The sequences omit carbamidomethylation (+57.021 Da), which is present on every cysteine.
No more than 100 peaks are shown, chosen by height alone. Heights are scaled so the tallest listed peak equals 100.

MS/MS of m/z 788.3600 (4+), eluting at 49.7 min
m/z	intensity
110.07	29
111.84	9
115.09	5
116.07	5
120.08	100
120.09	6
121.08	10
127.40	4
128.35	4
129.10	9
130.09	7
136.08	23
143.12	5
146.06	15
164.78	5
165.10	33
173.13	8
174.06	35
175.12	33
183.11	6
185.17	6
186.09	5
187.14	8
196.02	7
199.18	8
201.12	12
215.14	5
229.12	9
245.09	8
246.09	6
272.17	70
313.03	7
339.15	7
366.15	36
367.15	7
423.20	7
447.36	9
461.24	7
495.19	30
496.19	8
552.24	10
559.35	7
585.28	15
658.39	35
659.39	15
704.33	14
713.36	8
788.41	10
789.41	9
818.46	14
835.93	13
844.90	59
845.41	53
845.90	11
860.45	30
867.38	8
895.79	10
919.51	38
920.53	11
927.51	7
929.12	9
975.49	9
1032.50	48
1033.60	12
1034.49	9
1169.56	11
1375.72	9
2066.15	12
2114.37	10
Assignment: EGCKKKEMLQMVCAQCHGNFCIQHR at M+1 0.60
Precursor neutral mass: 3149.411 Da (M+1 peak)
Fragment matches: 120.08 is F immonium; 175.12 is y(1); 110.07 is H immonium; 585.28 is b(5)-H2O; 121.08 is F immonium M+1; 713.36 is y(5)

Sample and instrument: The origin of the sample is Homo sapiens. The enzyme used for digestion was trypsin. The experiment used HCD for fragmentation.